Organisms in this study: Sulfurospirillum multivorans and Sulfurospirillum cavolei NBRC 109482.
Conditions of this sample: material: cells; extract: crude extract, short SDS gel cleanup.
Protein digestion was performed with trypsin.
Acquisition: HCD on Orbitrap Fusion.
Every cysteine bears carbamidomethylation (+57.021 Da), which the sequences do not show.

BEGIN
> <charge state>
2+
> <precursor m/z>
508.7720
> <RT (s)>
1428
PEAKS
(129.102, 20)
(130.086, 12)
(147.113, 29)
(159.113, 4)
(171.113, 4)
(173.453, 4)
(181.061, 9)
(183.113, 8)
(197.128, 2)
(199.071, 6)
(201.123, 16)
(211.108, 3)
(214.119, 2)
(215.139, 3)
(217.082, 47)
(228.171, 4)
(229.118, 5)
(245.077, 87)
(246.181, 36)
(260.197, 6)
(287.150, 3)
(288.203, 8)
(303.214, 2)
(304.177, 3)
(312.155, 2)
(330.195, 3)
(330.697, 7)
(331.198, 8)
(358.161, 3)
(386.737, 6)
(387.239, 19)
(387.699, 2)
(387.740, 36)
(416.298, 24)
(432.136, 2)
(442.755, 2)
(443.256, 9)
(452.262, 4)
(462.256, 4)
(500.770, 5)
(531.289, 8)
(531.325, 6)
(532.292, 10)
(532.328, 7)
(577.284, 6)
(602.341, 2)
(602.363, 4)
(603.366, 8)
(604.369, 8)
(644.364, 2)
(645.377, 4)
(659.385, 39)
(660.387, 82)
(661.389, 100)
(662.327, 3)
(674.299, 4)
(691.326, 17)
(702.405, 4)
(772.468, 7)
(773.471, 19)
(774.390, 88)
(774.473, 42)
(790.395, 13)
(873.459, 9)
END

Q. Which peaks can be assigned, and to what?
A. 129.102: y_1-H2O; 130.086: y_1-NH3; 147.113: y_1; 217.082: a_2; 245.077: b_2; 303.214: y_2; 330.195: y_6^2+; 358.161: b_3; 386.737: y_7^2+; 416.298: y_3; 531.325: y_4; 602.363: y_5; 659.385: y_6; 772.468: y_7

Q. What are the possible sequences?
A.
1) DEIGADLRK, probability 99%
Apparently also in the isolation window: EVVNDSDLK, 2+, precursor 509.76. Ions: 229.118: b_2; 260.197: y_2; 462.256: y_4; 577.284: y_5; 691.326: y_6; 790.395: y_7